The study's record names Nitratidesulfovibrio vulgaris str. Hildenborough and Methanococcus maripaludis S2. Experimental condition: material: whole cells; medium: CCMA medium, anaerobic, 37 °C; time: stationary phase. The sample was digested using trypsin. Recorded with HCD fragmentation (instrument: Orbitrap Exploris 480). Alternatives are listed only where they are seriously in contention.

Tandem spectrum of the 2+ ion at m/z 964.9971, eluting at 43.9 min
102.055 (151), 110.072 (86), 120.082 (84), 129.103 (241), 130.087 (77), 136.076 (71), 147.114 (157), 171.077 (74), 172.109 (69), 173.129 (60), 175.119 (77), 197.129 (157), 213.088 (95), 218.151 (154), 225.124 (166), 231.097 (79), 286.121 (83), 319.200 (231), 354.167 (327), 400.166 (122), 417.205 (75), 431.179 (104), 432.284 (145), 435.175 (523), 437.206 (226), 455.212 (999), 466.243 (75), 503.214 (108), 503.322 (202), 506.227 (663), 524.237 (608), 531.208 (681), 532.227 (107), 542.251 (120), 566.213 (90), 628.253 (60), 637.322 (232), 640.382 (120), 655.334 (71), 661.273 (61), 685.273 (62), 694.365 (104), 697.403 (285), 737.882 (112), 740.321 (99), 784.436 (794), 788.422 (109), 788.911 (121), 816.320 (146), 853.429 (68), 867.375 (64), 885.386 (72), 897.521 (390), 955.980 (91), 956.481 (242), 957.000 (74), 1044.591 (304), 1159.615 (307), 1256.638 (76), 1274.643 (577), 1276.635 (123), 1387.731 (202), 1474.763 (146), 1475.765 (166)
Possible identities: {"(pyro)-QIETSLDDFISGHALTAK": 0.90}
Calculated mass: 1927.9527 Da | Error: +14.0 ppm | Measured neutral mass: 1927.980 Da
Identified fragments: 102.055 = imm(E), 110.072 = imm(H), 120.082 = imm(F), 129.103 = y1-H2O, 130.087 = y1-NH3, 147.114 = y1, 197.129 = a2, 213.088 = int ET-H2O, 218.151 = y2, 225.124 = b2, 231.097 = int ET, 319.200 = y3, 354.167 = b3, 431.179 = int SLDD, 432.284 = y4, 437.206 = b4-H2O, 455.212 = b4, 503.322 = y5, 524.237 = b5-H2O, 542.251 = b5, 637.322 = b6-H2O, 640.382 = y6, 655.334 = b6, 694.365 = y13²⁺, 697.403 = y7, 737.882 = y14²⁺, 784.436 = y8, 867.375 = b8-H2O, 885.386 = b8, 897.521 = y9, 955.980 = parent-H2O²⁺, 956.481 = parent-NH3²⁺, 1044.591 = y10, 1159.615 = y11, 1256.638 = y12-H2O, 1274.643 = y12, 1387.731 = y13, 1474.763 = y14, 1475.765 = y14 iso1